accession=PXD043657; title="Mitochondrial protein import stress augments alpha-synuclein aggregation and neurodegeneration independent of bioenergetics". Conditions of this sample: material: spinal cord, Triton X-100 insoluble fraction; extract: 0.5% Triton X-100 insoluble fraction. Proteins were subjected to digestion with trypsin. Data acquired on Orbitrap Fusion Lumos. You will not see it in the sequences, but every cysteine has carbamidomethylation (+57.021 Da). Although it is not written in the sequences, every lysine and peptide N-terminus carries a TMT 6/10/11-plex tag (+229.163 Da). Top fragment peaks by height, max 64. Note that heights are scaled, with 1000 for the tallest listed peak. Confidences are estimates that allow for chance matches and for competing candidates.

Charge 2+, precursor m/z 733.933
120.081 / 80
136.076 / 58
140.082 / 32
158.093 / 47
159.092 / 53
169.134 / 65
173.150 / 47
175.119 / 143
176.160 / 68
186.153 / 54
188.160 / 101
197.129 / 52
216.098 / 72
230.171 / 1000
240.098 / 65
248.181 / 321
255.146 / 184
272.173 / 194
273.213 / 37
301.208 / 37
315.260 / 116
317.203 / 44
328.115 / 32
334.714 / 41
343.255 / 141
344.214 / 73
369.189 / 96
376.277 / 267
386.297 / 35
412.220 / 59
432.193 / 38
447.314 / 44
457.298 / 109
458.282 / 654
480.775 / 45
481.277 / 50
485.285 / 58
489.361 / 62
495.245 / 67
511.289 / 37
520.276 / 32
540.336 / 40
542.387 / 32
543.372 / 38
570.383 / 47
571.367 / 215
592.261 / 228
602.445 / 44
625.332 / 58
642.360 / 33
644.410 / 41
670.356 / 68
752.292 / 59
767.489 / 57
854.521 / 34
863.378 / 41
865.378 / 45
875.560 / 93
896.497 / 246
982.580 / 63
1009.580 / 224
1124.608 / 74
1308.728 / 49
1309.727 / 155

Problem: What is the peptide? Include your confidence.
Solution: LN[+0.9840]IPVSQVNPR
Probability: 99%

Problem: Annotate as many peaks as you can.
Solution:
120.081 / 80 [unassigned]
136.076 / 58 [unassigned]
140.082 / 32 [unassigned]
158.093 / 47 [y1-17]
159.092 / 53 [unassigned]
169.134 / 65 [unassigned]
173.150 / 47 [unassigned]
175.119 / 143 [y1]
176.160 / 68 [unassigned]
186.153 / 54 [unassigned]
188.160 / 101 [unassigned]
197.129 / 52 [unassigned]
216.098 / 72 [unassigned]
230.171 / 1000 [cleaved tag]
240.098 / 65 [unassigned]
248.181 / 321 [unassigned]
255.146 / 184 [y2-17]
272.173 / 194 [y2]
273.213 / 37 [unassigned]
301.208 / 37 [unassigned]
315.260 / 116 [a1]
317.203 / 44 [unassigned]
328.115 / 32 [unassigned]
334.714 / 41 [unassigned]
343.255 / 141 [b1]
344.214 / 73 [unassigned]
369.189 / 96 [y3-17]
376.277 / 267 [unassigned]
386.297 / 35 [unassigned]
412.220 / 59 [internal PVSQ]
432.193 / 38 [unassigned]
447.314 / 44 [unassigned]
457.298 / 109 [unassigned]
458.282 / 654 [b2]
480.775 / 45 [unassigned]
481.277 / 50 [unassigned]
485.285 / 58 [y4]
489.361 / 62 [unassigned]
495.245 / 67 [unassigned]
511.289 / 37 [internal PVSQV]
520.276 / 32 [unassigned]
540.336 / 40 [unassigned]
542.387 / 32 [unassigned]
543.372 / 38 [a3]
570.383 / 47 [unassigned]
571.367 / 215 [b3]
592.261 / 228 [unassigned]
602.445 / 44 [unassigned]
625.332 / 58 [internal PVSQVN]
642.360 / 33 [unassigned]
644.410 / 41 [unassigned]
670.356 / 68 [unassigned]
752.292 / 59 [unassigned]
767.489 / 57 [b5]
854.521 / 34 [b6]
863.378 / 41 [unassigned]
865.378 / 45 [unassigned]
875.560 / 93 [unassigned]
896.497 / 246 [y8]
982.580 / 63 [b7]
1009.580 / 224 [y9]
1124.608 / 74 [y10]
1308.728 / 49 [unassigned]
1309.727 / 155 [unassigned]

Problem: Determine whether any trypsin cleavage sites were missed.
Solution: Zero.

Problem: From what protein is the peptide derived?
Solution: Sodium/potassium-transporting ATPase subunit alpha-2 (Atp1a2, Q6PIE5), residues 645 to 655; number of other genes with the same peptide: 1.